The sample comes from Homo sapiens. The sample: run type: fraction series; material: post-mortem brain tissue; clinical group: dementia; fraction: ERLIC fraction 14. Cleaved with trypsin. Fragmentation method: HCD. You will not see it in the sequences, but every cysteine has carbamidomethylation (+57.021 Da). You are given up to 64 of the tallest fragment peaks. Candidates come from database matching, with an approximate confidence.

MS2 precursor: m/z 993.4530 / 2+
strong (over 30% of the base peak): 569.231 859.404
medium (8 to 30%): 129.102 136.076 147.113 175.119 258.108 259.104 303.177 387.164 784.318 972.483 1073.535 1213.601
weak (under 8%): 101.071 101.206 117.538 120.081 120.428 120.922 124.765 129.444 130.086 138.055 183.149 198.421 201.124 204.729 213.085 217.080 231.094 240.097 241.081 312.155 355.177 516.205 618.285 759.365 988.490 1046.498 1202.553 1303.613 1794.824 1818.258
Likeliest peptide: [Gln->pyro-Glu]-QQSGNANTETLPSGWEQR
Est. probability: 0.99
Modified residues: cyclisation to pyroglutamate on the N-terminus
Chemical formula: C82H124N26O32
Calculated monoisotopic mass: 1984.8875 Da
Share of listed intensity explained: 59%
Backbone bonds with an ion: 9 of 17
Stretches of unproven order: Q1-Q2, S3-A6, P12-E16
Annotation: 175.119: y1; 303.177: y2; 859.404: y7; 972.483: y8; 1073.535: y9; 1303.613: y11; 240.097: b2; 569.231: b6; 784.318: b8; 258.108: int(EQ); 259.104: int(SGN); 387.164: int(QSGN); 101.071: imm(Q)